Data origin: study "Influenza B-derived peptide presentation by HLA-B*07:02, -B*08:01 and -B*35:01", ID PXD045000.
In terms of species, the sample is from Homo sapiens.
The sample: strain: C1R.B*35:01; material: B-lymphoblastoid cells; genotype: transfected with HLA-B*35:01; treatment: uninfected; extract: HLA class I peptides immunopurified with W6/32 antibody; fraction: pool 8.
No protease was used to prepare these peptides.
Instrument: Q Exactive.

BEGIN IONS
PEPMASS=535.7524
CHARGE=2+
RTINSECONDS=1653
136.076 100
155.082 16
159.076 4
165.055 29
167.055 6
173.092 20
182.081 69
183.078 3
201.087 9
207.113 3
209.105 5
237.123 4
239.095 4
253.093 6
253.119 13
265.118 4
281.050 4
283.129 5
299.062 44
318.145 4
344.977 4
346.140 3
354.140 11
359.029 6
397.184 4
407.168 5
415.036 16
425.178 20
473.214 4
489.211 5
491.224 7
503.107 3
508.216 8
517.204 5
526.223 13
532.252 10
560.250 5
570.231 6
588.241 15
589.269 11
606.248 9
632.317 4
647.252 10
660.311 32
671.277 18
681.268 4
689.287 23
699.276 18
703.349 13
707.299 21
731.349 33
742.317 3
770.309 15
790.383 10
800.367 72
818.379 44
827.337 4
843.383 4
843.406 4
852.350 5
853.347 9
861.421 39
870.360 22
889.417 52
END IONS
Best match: RPYDGAASAY
Confidence: 99%
PTMs: none
Chemical formula: C47H67N13O16
Theoretical neutral mass: 1069.4829 Da
Mass error: +6.9 ppm
Explained intensity: 52%
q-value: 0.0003
Protein: Protein transport protein Sec16A (SEC16A, O15027)
Neutral mass: 1069.490 Da
Order not shown by the fragments: R1-D4
Annotation: 136.076 imm Y, 800.367 b8-H2O, 182.081 y1, 889.417 b9, 818.379 b8, 861.421 a9, 731.349 b7, 660.311 b6, 253.119 y2, 703.349 a7, 589.269 b5, 790.383 a8, 532.252 b4, 632.317 a6, 159.076 AS internal